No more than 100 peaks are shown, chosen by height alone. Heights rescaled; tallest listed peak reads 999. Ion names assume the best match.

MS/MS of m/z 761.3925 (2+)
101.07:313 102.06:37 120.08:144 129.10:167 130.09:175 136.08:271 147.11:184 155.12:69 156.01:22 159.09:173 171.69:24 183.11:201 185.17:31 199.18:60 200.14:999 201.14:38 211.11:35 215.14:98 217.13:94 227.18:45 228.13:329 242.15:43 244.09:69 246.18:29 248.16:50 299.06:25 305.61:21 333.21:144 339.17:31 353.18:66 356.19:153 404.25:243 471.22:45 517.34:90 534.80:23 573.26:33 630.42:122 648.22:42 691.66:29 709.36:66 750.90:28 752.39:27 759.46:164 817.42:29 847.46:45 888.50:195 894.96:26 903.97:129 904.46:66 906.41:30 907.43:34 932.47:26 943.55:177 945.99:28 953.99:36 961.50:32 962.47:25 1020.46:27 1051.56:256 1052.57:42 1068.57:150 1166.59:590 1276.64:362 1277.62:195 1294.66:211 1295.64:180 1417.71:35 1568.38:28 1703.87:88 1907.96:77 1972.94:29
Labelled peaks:
ion	m/z
y1	147.11
y2	246.18
y3	333.21
y4	404.25
y5	517.34
y6	630.42
y7	759.46
y8	888.50
y9	1051.56
y10	1166.59
y11	1294.66
b2	228.13
b3	356.19
b4	471.22
y1-H2O	129.10
y1-NH3	130.09
y11-H2O	1276.64
y11-NH3	1277.62
b2-NH3	211.11
b3-NH3	339.17
a2	200.14
prec-H2O²⁺	752.39
int LL-CO	199.18
int LL	227.18
int LQ	242.15
int QD	244.09
imm(Q)	101.07
imm(E)	102.06
imm(Y)	136.08
a2+i	201.14
Rank 1: NLQDYEELLASVK (prob. 99%)
Formula: C67H108N16O24 | Calculated mass: 1520.7722 Da | Bond coverage: 11 of 12 | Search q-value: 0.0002 | Order taken from the database: N1-L2

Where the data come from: The biological material was derived from Trypanosoma brucei. Sample conditions: material: cells; time: bloodstream form. Proteolysis was carried out with trypsin. Instrument used: Q Exactive. Note that fragments of known charge are reported as if singly charged.